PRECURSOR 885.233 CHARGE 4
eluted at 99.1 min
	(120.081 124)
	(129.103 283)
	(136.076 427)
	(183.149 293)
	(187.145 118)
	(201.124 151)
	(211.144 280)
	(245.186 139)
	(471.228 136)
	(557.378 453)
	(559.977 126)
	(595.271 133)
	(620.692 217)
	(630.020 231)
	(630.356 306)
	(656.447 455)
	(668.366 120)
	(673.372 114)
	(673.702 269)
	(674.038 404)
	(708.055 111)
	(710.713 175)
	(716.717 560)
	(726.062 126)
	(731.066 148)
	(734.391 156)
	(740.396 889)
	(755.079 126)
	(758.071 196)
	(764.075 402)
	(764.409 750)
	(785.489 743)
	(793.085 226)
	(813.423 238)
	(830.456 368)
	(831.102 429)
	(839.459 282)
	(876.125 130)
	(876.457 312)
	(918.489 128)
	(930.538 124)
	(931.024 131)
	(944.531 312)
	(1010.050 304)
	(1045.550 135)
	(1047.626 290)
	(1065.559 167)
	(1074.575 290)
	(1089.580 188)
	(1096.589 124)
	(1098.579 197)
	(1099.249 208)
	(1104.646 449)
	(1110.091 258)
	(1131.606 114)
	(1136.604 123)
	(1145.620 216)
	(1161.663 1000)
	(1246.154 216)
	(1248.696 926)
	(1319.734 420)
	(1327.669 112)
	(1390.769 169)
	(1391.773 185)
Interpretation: DRKANVEHRAKTGLTPLMEAASGGYVEVGRVLL (very strong)
Modified residues: none
Backbone bonds with an ion: 16 of 32
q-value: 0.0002
Protein match: Ankyrin repeat domain-containing protein 17 isoform X1 (LOC113496677, A0A7E5VUF2)
Protein's organism: Trichoplusia ni
Measured neutral mass: 3536.903 Da
Residues whose order the peaks leave open: D1-E7, H8-T15, P16-L17, G29-R30
Identified fragments: y(11) at 1161.663, y(12) at 1248.696, b(20)+++ at 740.396, b(21)+++ iso1 at 764.409, y(7) at 785.489, b(19)+++ at 716.717, y(6) at 656.447, y(5) at 557.378, y(10) at 1104.646, b(24)+++ at 831.102, immonium Y at 136.076, y(13) at 1319.734, b(18)+++ iso1 at 674.038, b(21)+++ at 764.075, b(15)-H2O++ at 830.456, b(17)++ at 944.531, b(17)+++ iso1 at 630.356, b(18)++ at 1010.050, internal PL-CO at 183.149, y(9) at 1047.626, b(19)++ at 1074.575, b(15)++ at 839.459, internal PL at 211.144, b(18)+++ at 673.702, b(20)++ at 1110.091, b(7) at 813.423, b(17)+++ at 630.020, b(22)+++ at 793.085, b(21)++ at 1145.620, b(24)++ at 1246.154, b(31)+++ at 1098.579, y(14) iso1 at 1391.773, y(14) at 1390.769, b(30)+++ at 1065.559, y(2) at 245.186, internal PLME at 471.228, b(15)+++ at 559.977, b(21)-H2O++ at 1136.604, b(25)++ at 1327.669

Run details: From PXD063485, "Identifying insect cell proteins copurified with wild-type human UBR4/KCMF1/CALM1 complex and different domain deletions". Sample source (organism): Trichoplusia ni. Sample conditions: strain: High Five cells; material: purified recombinant human UBR4/KCMF1/CALM1 complex with copurified insect proteins; extract: HisTrap affinity and size-exclusion purification. Peptides were produced with Asp-N as the protease. The fragmentation method was HCD, and the measurements were made on Orbitrap Exploris 480.